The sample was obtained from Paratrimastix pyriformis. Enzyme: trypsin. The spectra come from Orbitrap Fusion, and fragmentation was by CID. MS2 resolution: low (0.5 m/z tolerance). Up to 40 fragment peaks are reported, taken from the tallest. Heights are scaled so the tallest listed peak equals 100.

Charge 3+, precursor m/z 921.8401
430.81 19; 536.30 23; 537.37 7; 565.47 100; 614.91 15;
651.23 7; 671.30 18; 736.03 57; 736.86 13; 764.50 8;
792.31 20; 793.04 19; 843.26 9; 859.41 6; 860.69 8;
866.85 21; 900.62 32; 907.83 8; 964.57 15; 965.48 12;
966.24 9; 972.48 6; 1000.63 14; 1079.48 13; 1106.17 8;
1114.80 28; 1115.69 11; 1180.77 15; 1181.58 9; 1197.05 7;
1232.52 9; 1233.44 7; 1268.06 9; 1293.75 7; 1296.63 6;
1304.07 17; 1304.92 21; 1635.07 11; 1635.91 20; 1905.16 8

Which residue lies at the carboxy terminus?
Arginine, R.

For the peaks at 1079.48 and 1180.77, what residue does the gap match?
Measured gap 101.29 versus residue mass 101.05: a match to threonine (T).

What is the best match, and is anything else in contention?
[+229.1629]-AAMK[+229.1629]PGDVLELTDEALDFLTR
Confidence in the match: very high, 99%

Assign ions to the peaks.
536.30 -> y4; 651.23 -> y5; 764.50 -> y6; 964.57 -> y8; 1079.48 -> y9; 1180.77 -> y10; 1293.75 -> y11; 1635.07 -> y14; 1197.05 -> y19^2; 1232.52 -> y20^2; 860.69 -> b4; 430.81 -> b4^2; 565.47 -> b7^2; 614.91 -> b8^2; 671.30 -> b9^2; 736.03 -> b10^2; 843.26 -> b12^2; 900.62 -> b13^2; 1000.63 -> b15^2; 1114.80 -> b17^2; 792.31 -> b11^2 or y19-H2O^3; 866.85 -> y15-H2O^2 or y15-NH3^2; 537.37 -> y4 iso1; 1181.58 -> y10 iso1

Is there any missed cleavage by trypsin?
None present.